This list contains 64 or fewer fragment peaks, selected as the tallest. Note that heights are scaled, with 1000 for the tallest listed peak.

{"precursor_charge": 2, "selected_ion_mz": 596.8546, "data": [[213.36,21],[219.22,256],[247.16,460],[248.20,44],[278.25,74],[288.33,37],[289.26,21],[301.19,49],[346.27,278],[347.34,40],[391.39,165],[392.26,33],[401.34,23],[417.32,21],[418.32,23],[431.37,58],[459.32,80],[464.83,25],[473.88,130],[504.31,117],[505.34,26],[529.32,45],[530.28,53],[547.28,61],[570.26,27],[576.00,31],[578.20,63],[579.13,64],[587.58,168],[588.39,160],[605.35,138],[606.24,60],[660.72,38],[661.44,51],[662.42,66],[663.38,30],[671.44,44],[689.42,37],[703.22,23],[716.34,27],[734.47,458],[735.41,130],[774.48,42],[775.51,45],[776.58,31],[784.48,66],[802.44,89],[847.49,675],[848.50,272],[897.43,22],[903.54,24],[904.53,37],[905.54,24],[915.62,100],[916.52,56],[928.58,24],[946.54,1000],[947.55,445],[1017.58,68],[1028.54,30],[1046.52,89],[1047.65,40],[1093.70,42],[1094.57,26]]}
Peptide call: VFVLETLLMK
Est. probability: 0.99
Theoretical neutral mass: 1191.6937 Da
Precursor error: +0.8 ppm
Explained intensity: 81%
Bond coverage: 9 of 9
Organism: Magallana gigas
Neutral mass: 1191.695 Da
Peak labels: y8 (946.54), y7 (847.49), b2 (247.16), y6 (734.47), y8 iso1 (947.55), b3 (346.27), y7 iso1 (848.50), a2 (219.22), y3 (391.39), y5 (605.35), y8^2 (473.88), y6 iso1 (735.41), y4 (504.31), b8 (915.62), b7 (802.44), b9 (1046.52), b4 (459.32), y2 (278.25), b7-18 (784.48), y5 iso1 (606.24), a4 (431.37), b8 iso1 (916.52), a6 (661.44), b6-18 (671.44), y9 (1093.70), a7 (774.48), b9 iso1 (1047.65), b6 (689.42), y3 iso1 (392.26), b9-18 (1028.54), y6-18 (716.34), b5-18 (570.26), y4 iso1 (505.34), y9 iso1 (1094.57), y8-18 (928.58)

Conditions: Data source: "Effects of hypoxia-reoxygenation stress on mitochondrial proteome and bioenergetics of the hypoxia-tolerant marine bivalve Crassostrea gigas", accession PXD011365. Species: Magallana gigas. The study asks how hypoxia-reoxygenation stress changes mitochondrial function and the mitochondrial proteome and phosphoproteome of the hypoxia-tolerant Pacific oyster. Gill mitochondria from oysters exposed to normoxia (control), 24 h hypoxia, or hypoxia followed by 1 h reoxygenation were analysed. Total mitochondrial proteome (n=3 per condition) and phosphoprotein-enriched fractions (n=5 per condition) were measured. The peptides come from proteins digested with trypsin. Fragment masses are of low resolution, good to about 0.5 m/z.